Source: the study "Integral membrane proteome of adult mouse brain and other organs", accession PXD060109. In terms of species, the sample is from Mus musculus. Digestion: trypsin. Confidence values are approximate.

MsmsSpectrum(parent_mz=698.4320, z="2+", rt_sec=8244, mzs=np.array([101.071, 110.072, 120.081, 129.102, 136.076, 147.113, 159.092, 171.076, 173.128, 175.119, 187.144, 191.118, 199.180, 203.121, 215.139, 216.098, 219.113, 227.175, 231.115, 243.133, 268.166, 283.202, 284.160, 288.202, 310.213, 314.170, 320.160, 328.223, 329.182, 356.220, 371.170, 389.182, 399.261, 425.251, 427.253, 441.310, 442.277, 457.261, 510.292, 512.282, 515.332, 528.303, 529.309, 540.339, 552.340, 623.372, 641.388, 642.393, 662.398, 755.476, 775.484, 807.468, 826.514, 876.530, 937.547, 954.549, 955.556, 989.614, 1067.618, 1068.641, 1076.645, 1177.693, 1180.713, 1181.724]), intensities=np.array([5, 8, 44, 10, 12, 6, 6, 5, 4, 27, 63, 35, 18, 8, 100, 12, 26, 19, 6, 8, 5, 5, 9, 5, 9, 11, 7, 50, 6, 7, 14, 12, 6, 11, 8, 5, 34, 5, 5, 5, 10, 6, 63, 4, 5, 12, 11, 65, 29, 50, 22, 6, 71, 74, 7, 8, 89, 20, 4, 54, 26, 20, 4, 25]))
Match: TLLLEALISPGLR
ID confidence: 0.99
Formula: C64H114N16O18 | Theoretical neutral mass: 1394.8497 Da | Precursor mass error: -0.2 ppm | Matched intensity: 63% | Bond coverage: 10 of 12 | Protein match: GH3 domain-containing protein (Ghdc, Q99J23)
Explained peaks: 175.12 y1; 288.20 y2; 442.28 y4; 529.31 y5; 642.39 y6; 755.48 y7; 826.51 y8; 955.56 y9; 1068.64 y10; 1181.72 y11; 215.14 b2; 328.22 b3; 441.31 b4; 641.39 b6; 425.25 y4-NH3; 512.28 y5-NH3; 937.55 y9-H2O; 310.21 b3-H2O; 552.34 b5-H2O; 623.37 b6-H2O; 187.14 a2; 199.18 internal LL-CO; 227.18 internal LL; 243.13 internal LE; 268.17 internal PGL; 314.17 internal LEA; 356.22 internal LLE; 427.25 internal LLEA